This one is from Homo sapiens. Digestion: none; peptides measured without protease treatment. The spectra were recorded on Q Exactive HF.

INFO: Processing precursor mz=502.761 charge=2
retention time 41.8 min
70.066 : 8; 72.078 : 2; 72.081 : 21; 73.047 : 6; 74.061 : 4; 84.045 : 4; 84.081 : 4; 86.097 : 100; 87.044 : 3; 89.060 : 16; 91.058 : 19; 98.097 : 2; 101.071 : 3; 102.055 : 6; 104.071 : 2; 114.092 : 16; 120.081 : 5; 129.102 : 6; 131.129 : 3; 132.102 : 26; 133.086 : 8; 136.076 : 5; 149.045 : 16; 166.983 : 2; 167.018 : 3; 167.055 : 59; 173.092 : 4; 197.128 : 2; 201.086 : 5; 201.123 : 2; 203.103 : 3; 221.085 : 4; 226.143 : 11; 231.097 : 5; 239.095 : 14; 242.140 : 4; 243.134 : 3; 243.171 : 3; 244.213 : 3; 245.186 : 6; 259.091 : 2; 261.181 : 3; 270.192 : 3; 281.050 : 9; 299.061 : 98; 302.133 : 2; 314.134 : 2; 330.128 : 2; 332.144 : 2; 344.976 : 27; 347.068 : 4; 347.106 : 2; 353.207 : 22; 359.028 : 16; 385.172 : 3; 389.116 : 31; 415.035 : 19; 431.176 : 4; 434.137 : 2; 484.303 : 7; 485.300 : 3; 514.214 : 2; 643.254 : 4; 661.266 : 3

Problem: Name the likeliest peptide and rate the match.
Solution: TETAEEVLL
How sure: very strong

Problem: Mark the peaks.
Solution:
72.081: imm(V)
74.061: a1
84.045: imm(E-H2O)
86.097: imm(L/I)
102.055: imm(E)
114.092: y1-H2O
132.102: y1
203.103: a2
231.097: b2
245.186: y2
302.133: internal ETA
314.134: b3-H2O
330.128: internal AEE
332.144: b3
385.172: b4-H2O
431.176: internal ETAE
514.214: b5-H2O
643.254: b6-H2O
661.266: b6

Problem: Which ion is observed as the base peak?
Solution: Identity of m/z 86.097: imm(L/I) - the immonium ion of leucine or isoleucine.